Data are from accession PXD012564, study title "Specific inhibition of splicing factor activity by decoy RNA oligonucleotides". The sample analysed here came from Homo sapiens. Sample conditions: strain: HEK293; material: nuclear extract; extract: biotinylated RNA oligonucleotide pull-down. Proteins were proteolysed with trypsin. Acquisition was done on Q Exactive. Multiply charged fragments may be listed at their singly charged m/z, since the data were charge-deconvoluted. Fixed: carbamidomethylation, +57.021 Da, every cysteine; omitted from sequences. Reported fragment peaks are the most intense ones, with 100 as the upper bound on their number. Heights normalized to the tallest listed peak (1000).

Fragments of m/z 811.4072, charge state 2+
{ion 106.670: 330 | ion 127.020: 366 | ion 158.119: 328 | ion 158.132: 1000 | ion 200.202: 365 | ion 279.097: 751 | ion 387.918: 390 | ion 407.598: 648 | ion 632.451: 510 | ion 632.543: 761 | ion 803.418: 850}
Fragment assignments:
803.418  y7
279.097  b2
Peptide candidates:
#1 YDLEQGLGDLLTER 60%
Measured neutral mass: 1620.800 Da